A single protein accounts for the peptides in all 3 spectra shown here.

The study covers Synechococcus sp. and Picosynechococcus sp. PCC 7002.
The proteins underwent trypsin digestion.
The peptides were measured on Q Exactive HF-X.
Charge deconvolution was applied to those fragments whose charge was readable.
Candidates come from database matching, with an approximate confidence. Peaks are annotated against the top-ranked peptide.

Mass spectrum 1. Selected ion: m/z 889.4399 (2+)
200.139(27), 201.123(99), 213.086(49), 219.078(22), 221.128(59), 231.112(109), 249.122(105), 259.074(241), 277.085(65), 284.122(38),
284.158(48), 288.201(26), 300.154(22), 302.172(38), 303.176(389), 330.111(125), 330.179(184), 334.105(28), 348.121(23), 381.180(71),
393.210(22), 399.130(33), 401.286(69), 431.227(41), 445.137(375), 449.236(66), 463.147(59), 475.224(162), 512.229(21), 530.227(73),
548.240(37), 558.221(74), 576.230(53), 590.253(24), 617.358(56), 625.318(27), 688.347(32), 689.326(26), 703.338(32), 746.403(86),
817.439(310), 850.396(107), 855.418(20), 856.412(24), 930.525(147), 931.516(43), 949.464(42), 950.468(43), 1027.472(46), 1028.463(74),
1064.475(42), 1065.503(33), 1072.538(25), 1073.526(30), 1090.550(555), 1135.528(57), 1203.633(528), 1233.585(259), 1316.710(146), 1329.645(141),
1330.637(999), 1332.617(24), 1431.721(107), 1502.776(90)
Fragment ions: y2 303.18; y4 475.22; y5 590.25; y6 703.34; y7 850.40; y8 949.46; y10 1135.53; y12 1329.65; b2 249.12; b4 449.24; b2-18 231.11; b3-18 330.18; b4-18 431.23; a2 221.13; int. PAD 284.12; int. TVT-18 284.16; int. TVT 302.17; y8 iso1 950.47
Potential peptides: {"FTVTPPADVFIDGDQR": 0.99}

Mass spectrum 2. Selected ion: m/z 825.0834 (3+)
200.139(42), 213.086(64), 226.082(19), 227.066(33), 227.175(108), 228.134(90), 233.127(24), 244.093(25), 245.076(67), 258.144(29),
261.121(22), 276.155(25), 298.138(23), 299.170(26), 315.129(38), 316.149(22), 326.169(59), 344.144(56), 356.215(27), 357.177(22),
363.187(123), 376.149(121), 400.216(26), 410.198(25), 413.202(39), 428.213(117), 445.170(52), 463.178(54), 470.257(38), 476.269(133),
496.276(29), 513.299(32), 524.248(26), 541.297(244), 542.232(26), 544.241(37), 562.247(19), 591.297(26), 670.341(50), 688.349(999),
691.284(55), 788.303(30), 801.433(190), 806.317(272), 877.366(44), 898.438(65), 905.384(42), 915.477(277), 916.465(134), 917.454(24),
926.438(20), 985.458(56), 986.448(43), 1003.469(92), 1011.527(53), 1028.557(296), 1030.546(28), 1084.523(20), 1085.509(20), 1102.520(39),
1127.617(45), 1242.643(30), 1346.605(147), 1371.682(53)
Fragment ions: y2 276.16; y3 363.19; y4 476.27; y5 591.30; y6 688.35; y7 801.43; y8 915.48; y9 1028.56; y10 1127.62; y11 1242.64; y12 1371.68; b2 227.18; b3 356.22; b4 470.26; b5 541.30; b9 1003.47; b12 1346.61; y2-18 258.14; y6-18 670.34; y9-17 1011.53; b8-18 898.44; b9-18 985.46; b9-17 986.45; b10-18 1084.52; b10-17 1085.51; a5 513.30; int. LN-28 200.14; int. PD 213.09; int. EN-18 226.08; int. ED-18 227.07; int. LN 228.13; int. PY-28 233.13; int. EN 244.09; int. ED 245.08; int. PY 261.12; int. SVE-18 298.14; int. ENA 315.13; int. SVE 316.15; int. IPD 326.17; int. VED 344.14; int. IEN 357.18; int. PYD 376.15; int. PDLS 413.20; int. IENA 428.21; int. PYDS 463.18; int. PYDSV 562.25
Potential peptides: {"IIENAPYDSVEDVLNIPDLSEK": 0.99}

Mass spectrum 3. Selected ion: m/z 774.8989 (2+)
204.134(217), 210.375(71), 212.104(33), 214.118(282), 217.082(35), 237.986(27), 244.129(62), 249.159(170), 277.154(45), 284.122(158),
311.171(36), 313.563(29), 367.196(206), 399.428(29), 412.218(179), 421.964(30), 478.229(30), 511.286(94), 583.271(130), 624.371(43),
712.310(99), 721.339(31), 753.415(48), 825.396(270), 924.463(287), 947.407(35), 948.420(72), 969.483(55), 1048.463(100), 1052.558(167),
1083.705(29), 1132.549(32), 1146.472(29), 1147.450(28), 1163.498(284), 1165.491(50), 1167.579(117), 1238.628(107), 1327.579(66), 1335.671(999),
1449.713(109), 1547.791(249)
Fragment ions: y2 204.13; y3 367.20; y5 583.27; y6 712.31; y7 825.40; y8 924.46; y9 1052.56; y10 1167.58; y11 1238.63; y12 1335.67; y13 1449.71; b2 214.12; b3 311.17; y4-18 478.23; int. NP 212.10; int. ES 217.08; int. DK 244.13; int. PAD 284.12; int. PADK 412.22; int. PADKV 511.29; int. PADKVL 624.37
Potential peptides: {"VNPADKVLESEYGK": 0.99}

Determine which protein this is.
Photosystem II extrinsic protein U (psbU, P74765, Picosynechococcus sp.).

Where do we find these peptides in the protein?
VNPADKVLESEYGK (45-58), IIENAPYDSVEDVLNIPDLSEK (84-105), FTVTPPADVFIDGDQR (117-132).

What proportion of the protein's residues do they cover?
The peptides cover 52 of the 138 residues, i.e. 38%.